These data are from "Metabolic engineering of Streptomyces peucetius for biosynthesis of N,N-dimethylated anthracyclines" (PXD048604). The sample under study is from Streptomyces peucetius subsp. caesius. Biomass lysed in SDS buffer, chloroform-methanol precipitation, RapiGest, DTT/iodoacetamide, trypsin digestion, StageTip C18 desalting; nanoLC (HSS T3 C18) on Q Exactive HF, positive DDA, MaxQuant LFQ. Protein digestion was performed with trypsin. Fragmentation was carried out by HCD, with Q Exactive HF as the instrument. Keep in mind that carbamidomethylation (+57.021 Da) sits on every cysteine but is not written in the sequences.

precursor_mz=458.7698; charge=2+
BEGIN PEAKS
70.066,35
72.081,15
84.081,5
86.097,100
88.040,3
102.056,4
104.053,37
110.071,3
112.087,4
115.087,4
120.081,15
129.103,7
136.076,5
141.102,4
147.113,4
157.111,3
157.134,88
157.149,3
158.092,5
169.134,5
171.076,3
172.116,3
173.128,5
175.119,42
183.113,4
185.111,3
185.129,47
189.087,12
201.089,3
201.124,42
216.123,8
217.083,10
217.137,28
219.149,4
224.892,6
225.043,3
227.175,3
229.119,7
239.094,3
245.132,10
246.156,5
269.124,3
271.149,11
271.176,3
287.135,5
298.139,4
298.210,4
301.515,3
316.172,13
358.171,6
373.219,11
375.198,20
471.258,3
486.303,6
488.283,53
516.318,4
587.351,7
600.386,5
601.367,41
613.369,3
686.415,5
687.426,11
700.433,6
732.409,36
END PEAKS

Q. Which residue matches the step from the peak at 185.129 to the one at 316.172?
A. Gap of 131.043 observed, consistent with residue mass 131.040 for methionine (M).

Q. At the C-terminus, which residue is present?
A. Arginine, R.

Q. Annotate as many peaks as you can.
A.
mz,ion
175.119,y(1)
375.198,y(3)
488.283,y(4)
601.367,y(5)
732.409,y(6)
185.129,b(2)
316.172,b(3)
613.369,b(6)
158.092,y(1)-NH3
287.135,y(2)-NH3
358.171,y(3)-NH3
471.258,y(4)-NH3
157.134,a(2)
201.089,AE internal
217.137,LM-CO internal
227.175,LL internal
245.132,LM internal
298.210,LLA internal
86.097,Imm-L/I
102.056,Imm-E
104.053,Imm-M
112.087,Imm-R-NH3

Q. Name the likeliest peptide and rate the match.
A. ALMLLAER [high]

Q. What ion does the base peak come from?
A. The ion Imm-L/I accounts for m/z 86.097: the immonium ion of leucine or isoleucine.

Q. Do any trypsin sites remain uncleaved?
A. Count: 0.